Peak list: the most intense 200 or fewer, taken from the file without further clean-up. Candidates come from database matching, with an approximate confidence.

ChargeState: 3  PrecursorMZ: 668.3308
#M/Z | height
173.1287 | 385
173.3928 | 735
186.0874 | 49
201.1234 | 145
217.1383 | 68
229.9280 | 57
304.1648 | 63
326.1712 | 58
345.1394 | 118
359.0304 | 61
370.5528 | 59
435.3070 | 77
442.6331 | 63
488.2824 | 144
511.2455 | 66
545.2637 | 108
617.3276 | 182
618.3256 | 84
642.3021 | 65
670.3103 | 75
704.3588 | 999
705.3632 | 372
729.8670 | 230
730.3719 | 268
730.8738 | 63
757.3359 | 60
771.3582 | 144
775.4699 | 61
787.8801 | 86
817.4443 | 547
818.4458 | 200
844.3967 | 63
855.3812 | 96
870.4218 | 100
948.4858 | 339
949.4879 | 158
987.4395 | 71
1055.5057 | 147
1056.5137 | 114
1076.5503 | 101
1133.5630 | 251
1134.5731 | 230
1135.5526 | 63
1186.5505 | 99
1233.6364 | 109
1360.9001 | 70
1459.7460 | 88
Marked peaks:
  304.16 y2
  488.28 y4
  617.33 y5
  704.36 y6
  817.44 y7
  948.49 y8
  1076.55 y9
  1133.56 y10
  729.87 y13^2+
  201.12 b2
  545.26 b6
  642.30 b7
  771.36 b8
  870.42 b9
  1055.51 b11
  1186.55 b12
  173.13 a2
  186.09 GQ internal
  326.17 PEV internal
  345.14 SAAD internal
  618.33 y5 iso1
  705.36 y6 iso1
  730.37 y13^2+ iso1
  730.87 y13^2+ iso2
  818.45 y7 iso1
  949.49 y8 iso1
  1056.51 b11 iso1
  1134.57 y10 iso1
Proposed peptide: SISAADPEVGQMISEAIER (prob. 99%)
PTMs: none
Calculated mass: 2001.9677 Da
Mass error: +1.4 ppm
Bonds covered: 12 of 18
Protein match: Chaperonin GroEL (groL2, A0A0D8FWT3)
Species: Ferrimicrobium acidiphilum
Neutral mass: 2001.971 Da
Cleavage: one end was not made by the enzyme

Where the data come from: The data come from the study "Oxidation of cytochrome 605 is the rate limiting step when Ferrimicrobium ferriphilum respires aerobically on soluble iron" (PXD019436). Sample source (organism): Ferrimicrobium acidiphilum DSM 19497. Sample conditions: run type: fraction series; strain: DSM 19497; material: cells; fraction: basic reverse phase fraction 08. The peptides result from digestion with trypsin. Which instrument and fragmentation? Orbitrap Fusion and HCD.